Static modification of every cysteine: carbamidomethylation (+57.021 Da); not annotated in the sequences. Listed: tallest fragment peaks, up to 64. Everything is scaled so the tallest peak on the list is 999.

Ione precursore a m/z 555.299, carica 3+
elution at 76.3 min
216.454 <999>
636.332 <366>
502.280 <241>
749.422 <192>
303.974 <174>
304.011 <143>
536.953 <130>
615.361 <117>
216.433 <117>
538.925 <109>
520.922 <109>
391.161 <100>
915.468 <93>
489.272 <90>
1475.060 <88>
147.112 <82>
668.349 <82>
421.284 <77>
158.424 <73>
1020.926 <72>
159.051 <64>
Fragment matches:
| m/z | ion |
|---|---|
| 147.112 | y1 |
| 391.161 | internal FNE |
| 421.284 | internal PPLI |
| 489.272 | y4 |
| 502.280 | b5 |
| 615.361 | b6 |
| 636.332 | y5 |
| 749.422 | y6 |
| 915.468 | b9 |
Likeliest peptide: GHPPLIDGQLFNEVK (0.90)
Calculated monoisotopic mass: 1662.8730 Da; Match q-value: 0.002; Neutral mass: 1662.875 Da

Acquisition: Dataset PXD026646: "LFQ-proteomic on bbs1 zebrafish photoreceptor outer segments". This one is from Danio rerio. Sample conditions: material: photoreceptor outer segments (retina); genotype: wild type sibling; time: adult, 5 months; extract: sucrose gradient enriched outer segments. Proteolysis: trypsin. MS/MS on Q Exactive HF, fragmentation by HCD.